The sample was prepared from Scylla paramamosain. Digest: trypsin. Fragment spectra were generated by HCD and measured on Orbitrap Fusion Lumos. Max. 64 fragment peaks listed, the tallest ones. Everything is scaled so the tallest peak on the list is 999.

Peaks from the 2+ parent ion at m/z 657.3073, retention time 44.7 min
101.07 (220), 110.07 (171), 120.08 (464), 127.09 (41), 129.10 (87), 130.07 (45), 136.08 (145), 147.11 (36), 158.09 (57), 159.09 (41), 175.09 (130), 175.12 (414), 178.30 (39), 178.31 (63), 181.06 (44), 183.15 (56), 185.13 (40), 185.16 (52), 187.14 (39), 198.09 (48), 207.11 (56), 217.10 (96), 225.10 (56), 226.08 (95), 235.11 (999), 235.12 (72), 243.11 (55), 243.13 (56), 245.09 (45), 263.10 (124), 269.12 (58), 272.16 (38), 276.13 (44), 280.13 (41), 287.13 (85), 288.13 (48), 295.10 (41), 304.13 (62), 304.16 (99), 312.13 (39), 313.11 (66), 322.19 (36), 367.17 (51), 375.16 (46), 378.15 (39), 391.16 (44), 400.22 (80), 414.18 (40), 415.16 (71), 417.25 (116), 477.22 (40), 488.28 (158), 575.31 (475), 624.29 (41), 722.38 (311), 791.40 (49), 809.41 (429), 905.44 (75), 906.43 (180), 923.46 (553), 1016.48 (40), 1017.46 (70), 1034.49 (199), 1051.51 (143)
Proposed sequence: DFQNSFSALER
Confidence in the match: 99%
Next best: none in contention
Calculated monoisotopic mass: 1312.6048 Da
Mass error: -3.6 ppm
Intensity explained: 71%
Protein match: Delta(3,5)-Delta(2,4)-dienoyl-CoA isomerase, mitochondrial (O3P69_019422, A0AAW0SZT9)
Residues: 137-147
Protein's organism: Scylla paramamosain
Precursor neutral mass: 1312.600 Da
Residues the ladder does not order: D1-F2
Explained peaks:
| m/z | ion |
|---|---|
| 175.12 | y1 |
| 304.16 | y2 |
| 417.25 | y3 |
| 488.28 | y4 |
| 575.31 | y5 |
| 722.38 | y6 |
| 809.41 | y7 |
| 923.46 | y8 |
| 1051.51 | y9 |
| 263.10 | b2 |
| 391.16 | b3 |
| 158.09 | y1-NH3 |
| 287.13 | y2-NH3 |
| 400.22 | y3-NH3 |
| 791.40 | y7-H2O |
| 905.44 | y8-H2O |
| 906.43 | y8-NH3 |
| 1034.49 | y9-NH3 |
| 245.09 | b2-H2O |
| 235.11 | a2 |
| 185.13 | AL internal |
| 243.11 | QN internal |
| 243.13 | LE internal |
| 272.16 | SAL internal |
| 276.13 | FQ internal |
| 101.07 | Imm-Q |
| 120.08 | Imm-F |